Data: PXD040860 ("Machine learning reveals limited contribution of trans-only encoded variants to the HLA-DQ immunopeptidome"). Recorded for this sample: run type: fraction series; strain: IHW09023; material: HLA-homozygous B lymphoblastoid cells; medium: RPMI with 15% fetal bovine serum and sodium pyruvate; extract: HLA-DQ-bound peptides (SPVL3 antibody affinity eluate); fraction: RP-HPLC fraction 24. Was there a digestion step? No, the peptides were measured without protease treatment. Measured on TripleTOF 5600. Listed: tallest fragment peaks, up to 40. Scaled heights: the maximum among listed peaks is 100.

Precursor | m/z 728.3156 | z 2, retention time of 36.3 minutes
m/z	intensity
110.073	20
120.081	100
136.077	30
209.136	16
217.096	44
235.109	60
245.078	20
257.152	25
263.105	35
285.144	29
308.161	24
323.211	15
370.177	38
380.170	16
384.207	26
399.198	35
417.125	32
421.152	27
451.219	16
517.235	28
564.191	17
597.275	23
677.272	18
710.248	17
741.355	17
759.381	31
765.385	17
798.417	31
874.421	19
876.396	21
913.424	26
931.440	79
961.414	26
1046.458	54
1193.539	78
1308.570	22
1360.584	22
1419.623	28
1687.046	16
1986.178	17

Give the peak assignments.
y3 +HVD = 370.177; y4 +F = 517.235; y6 +EI = 759.381; y7 +D = 874.421; y8 +G = 931.440; y9 +D = 1046.458; y10 +F = 1193.539; y10^2 = 597.275; y11 +D = 1308.570; b2 +FD = 263.105; y6-H2O = 741.355; y8-H2O = 913.424; a2 = 235.109; internal-DE = 245.078; internal-FH = 285.144; internal-FHV = 384.207; H immonium = 110.073; F immonium = 120.081

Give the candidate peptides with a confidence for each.
FDFDGDEIFHVD
Chance of being right: 99%
Other candidates: -

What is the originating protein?
HLA class II histocompatibility antigen, DR alpha chain (HLA-DRA, P01903), residues 49 to 60.

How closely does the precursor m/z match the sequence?
The calculated m/z equals 728.3068; accordingly, the error equals +12.1 ppm.

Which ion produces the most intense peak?
Peak at m/z 120.081, assigned F immonium: the immonium ion of phenylalanine.

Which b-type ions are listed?
b2.